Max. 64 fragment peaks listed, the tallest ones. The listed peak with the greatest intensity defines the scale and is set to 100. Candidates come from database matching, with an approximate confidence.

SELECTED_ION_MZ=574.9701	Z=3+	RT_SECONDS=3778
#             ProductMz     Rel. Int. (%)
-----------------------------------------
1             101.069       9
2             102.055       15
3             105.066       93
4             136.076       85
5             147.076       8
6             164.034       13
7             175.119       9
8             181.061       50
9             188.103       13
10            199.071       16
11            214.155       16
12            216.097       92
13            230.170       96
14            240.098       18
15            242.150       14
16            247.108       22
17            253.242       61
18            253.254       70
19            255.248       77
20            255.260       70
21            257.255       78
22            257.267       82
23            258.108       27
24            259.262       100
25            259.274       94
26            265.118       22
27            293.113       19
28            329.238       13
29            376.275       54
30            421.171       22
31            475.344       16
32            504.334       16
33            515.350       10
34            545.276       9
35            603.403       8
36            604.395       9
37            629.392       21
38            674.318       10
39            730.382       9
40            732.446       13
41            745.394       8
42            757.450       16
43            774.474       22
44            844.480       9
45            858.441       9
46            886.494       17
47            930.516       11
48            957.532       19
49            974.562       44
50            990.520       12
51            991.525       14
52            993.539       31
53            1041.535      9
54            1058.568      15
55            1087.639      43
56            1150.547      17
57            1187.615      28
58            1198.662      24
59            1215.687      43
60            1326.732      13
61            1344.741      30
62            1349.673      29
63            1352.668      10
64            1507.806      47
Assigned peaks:
m/z 376.275: y1+
m/z 774.474: y4+
m/z 974.562: y6+
m/z 1087.639: y7+
m/z 1344.741: y9+
m/z 1507.806: y10+
m/z 216.097: b2+
m/z 674.318: b11++
m/z 515.350: y2-NH3+
m/z 629.392: y3-NH3+
m/z 757.450: y4-NH3+
m/z 886.494: y5-NH3+
m/z 957.532: y6-NH3+
m/z 1198.662: y8-NH3+
m/z 1326.732: y9-H2O+
m/z 745.394: y10-H2O++
m/z 199.071: b2-NH3+
m/z 188.103: a2+
m/z 421.171: QYE internal
m/z 101.069: imm Q
m/z 102.055: imm E
m/z 136.076: imm Y
m/z 230.170: whole tag
Match: SQYEQLAEQNRK(tmt) (very strong)
Modified residues: a TMT 6/10/11-plex tag on K12
Elemental formula: C70[13C]4H120N21[15N]O25
Precursor mass error: -0.9 ppm
Cleavages seen: 6 of 11
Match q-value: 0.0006
Observed mass: 1721.888 Da
Order taken from the database: S1-Q2, E4-Q5, A7-E8, Q9-R11

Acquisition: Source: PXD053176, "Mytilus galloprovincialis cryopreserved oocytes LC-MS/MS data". Sample species: Mytilus galloprovincialis. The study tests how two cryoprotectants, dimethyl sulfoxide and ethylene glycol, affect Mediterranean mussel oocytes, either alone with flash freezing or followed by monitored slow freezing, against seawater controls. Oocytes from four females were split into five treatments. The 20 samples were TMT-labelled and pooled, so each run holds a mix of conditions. Recorded for this sample: material: oocytes; multiplexed conditions: seawater control, DMSO 1.5 M, ethylene glycol 1.5 M, each cryoprotectant with flash freezing or monitored slow freezing; fraction: 1. Protease: trypsin. The spectra were recorded on LTQ Orbitrap Elite.